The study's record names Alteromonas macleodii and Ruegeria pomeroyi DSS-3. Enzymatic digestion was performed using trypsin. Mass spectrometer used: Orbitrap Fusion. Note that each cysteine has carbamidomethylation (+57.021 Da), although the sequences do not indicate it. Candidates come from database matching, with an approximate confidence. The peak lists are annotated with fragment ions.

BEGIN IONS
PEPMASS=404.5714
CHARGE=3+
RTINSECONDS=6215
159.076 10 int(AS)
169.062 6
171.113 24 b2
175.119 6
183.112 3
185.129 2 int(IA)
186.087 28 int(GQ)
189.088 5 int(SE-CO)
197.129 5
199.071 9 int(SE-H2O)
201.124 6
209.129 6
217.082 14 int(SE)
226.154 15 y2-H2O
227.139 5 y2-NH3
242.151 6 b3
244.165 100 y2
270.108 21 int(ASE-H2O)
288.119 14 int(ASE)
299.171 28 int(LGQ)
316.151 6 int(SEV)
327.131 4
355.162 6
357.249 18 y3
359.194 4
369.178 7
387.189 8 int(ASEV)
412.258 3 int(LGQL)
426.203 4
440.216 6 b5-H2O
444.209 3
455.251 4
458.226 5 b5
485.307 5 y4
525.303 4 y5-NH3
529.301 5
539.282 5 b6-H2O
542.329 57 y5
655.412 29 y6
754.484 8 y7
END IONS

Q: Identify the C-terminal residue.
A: Residue: lysine (K).

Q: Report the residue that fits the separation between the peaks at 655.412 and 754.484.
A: Observed difference: 99.072. Matching residue: valine (V). Residue mass: 99.068.

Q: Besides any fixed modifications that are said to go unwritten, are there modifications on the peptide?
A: No, nothing to report.

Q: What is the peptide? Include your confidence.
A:
1. GIASEVLGQLPK	99%

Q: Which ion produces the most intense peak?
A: Ion: y2. m/z: 244.165. Corresponds to the last 2 residues (PK), charge 1+.

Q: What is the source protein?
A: Acetyltransferase, GNAT family (SPO2471, Q5LQL7, Ruegeria pomeroyi), residues 95 to 106.

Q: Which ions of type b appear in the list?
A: b2, b3 and b5.

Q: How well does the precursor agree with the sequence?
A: Calculation gives m/z 404.5713, hence an error of +0.2 ppm.